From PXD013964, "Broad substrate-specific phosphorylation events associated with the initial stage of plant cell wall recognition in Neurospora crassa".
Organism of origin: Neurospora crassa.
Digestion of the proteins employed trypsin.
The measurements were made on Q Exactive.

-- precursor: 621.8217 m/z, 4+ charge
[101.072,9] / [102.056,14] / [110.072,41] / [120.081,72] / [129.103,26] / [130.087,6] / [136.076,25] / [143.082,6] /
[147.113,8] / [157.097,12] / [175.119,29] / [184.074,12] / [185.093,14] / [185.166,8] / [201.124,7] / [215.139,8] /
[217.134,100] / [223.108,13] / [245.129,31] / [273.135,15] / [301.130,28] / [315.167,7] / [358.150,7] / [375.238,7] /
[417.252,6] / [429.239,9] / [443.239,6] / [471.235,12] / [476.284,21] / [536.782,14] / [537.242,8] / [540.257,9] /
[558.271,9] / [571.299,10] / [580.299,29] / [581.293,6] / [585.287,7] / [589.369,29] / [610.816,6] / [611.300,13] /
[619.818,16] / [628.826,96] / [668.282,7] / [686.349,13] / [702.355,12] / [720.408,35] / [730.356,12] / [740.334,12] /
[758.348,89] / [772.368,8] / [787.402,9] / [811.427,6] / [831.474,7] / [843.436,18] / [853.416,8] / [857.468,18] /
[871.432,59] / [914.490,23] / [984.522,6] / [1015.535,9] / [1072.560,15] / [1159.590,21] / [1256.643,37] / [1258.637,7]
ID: HYGLSAELIPFPSGTGHMITSLR
Match confidence: 99%
Not ruled out: none in contention
Formula: C112H174N30O32S | Calculated mass: 2483.2631 Da | Explained intensity: 86% | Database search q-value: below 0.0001 | Source protein: Ca3427-like PBP 2 domain-containing protein (NCU07738, Q7S0V4) | Protein positions: 26-48 | Observed mass: 2483.258 Da
Labelled peaks: 102.056 is imm(E), 110.072 is imm(H), 120.081 is imm(F), 136.076 is imm(Y), 157.097 is int. PS-CO, 175.119 is y1, 185.093 is int. PS, 201.124 is int. LS, 215.139 is int. IT, 217.134 is int. PF-CO, 245.129 is int. PF, 273.135 is a2, 301.130 is b2, 358.150 is b3, 375.238 is y3, 429.239 is y7 2+, 443.239 is a4, 471.235 is b4, 476.284 is y4, 536.782 is y10 2+, 537.242 is int. PSGTGH, 540.257 is b5-H2O, 558.271 is b5, 571.299 is y11-H2O 2+, 580.299 is y11 2+, 589.369 is y5, 611.300 is b6-H2O, 619.818 is y12-H2O 2+, 628.826 is y12 2+, 702.355 is y13 2+, 720.408 is y6, 730.356 is a7, 740.334 is b7-H2O, 758.348 is b7, 843.436 is a8, 853.416 is b8-H2O, 857.468 is y7, 871.432 is b8, 914.490 is y8, 984.522 is b9, 1015.535 is y9, 1072.560 is y10, 1159.590 is y11, 1256.643 is y12